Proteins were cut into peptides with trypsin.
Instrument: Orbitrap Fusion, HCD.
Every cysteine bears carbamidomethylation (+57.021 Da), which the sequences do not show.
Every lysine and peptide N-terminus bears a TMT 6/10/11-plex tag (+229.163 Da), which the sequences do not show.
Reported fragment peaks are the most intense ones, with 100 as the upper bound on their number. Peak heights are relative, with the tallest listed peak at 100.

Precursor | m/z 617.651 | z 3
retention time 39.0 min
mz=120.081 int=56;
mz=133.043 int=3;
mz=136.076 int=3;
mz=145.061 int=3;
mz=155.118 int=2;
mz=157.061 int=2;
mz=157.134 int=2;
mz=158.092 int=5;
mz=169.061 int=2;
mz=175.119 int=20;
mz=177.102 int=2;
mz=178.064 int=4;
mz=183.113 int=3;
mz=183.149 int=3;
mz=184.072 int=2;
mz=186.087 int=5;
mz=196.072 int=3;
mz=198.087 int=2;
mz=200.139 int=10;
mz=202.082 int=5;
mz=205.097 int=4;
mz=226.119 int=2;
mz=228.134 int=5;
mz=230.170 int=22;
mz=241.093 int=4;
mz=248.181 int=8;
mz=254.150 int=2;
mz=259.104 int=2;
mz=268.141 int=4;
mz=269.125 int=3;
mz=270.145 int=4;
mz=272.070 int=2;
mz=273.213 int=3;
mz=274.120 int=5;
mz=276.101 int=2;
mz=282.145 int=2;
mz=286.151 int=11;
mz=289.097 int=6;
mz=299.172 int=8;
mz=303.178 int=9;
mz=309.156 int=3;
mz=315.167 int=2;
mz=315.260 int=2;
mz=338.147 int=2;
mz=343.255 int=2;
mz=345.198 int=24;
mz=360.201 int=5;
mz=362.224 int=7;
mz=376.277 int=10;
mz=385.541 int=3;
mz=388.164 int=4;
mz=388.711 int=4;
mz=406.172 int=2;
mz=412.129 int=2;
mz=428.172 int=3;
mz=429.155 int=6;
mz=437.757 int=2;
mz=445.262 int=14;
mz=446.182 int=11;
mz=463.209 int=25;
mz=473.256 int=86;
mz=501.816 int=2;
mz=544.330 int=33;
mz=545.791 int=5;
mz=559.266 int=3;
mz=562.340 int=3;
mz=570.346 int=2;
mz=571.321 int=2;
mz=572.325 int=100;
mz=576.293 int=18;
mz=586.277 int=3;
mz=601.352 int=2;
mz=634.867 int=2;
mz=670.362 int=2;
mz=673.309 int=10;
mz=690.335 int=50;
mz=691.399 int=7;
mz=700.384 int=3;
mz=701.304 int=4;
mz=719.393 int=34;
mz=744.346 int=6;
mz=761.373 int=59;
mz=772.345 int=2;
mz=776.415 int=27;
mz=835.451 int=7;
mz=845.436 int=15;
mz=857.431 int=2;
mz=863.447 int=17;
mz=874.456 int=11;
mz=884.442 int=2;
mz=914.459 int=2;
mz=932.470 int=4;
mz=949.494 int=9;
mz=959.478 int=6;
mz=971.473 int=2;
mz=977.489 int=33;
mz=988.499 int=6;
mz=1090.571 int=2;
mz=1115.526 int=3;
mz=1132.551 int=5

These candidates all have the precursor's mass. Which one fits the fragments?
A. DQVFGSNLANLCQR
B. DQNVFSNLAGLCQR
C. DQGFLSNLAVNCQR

DQVFGSNLANLCQR, candidate A.

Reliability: high
Peak labels:
ion	m/z
b3	572.325
b2	473.256
y6	761.373
F immonium	120.081
y5	690.335
b4	719.393
a3	544.330
b7	977.489
b5	776.415
y3	463.209
b1	345.198
tag ion	230.170
y1	175.119
y4	576.293
b6	863.447
b6-H2O	845.436
a2	445.262
y3-NH3	446.182
y2-NH3	286.151
y7	874.456
internal QV-CO	200.139
y5-NH3	673.309
y2	303.178
a7	949.494
internal NLA	299.172
a4	691.399
a6	835.451
internal CQ	289.097
b7-H2O	959.478
y6-NH3	744.346
y8	988.499
internal LC	274.120
y10	1132.551
internal AN	186.087
y1-NH3	158.092
internal QV	228.134
internal SN	202.082
internal NLC	388.164
internal FG	205.097
internal GSN-H2O	241.093
C(cam) immonium	133.043
y4-NH3	559.266
y10-NH3	1115.526
internal GS	145.061
internal SN-H2O	184.072
internal GSN	259.104
internal FG-CO	177.102
y8-NH3	971.473
y7-NH3	857.431
internal FGSN	406.172
internal SNL	315.167
b8	1090.571